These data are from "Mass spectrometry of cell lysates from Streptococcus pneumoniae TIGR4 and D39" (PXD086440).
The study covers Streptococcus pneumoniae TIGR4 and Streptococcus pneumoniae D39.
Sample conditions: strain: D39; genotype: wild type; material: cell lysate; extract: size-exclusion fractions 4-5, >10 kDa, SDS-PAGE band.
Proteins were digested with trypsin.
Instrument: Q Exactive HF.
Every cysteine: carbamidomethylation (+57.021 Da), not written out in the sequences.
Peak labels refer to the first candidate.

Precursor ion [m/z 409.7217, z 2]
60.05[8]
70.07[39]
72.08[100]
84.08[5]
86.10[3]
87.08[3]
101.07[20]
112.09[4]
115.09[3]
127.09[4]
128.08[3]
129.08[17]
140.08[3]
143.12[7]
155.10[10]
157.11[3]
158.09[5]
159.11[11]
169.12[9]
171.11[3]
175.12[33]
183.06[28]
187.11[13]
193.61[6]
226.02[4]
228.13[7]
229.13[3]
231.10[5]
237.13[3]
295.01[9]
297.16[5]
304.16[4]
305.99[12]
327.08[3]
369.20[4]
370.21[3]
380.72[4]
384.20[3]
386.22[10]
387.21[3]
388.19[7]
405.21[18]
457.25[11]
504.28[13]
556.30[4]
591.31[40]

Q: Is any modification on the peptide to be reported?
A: No.

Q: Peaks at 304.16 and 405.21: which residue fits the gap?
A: The difference is 101.05, which corresponds to threonine (T), residue mass 101.05.

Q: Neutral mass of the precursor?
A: (m/z − 1.00728) × 2 = 817.429 Da.

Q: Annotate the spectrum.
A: immonium V at 72.08, y5+ at 591.31, y1+ at 175.12, a2+ at 101.07, y3+ at 405.21, y4+ at 504.28, internal VS at 187.11, internal VS-CO at 159.11, internal AV-CO at 143.12, y3-NH3+ at 388.19, b3+ at 228.13, y1-NH3+ at 158.09, b4-H2O+ at 297.16, internal TE at 231.10, immonium R-NH3 at 112.09, y2+ at 304.16, internal AV at 171.11

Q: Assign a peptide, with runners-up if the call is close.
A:
* GAVSVTER, 99%

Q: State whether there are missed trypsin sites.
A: It has none.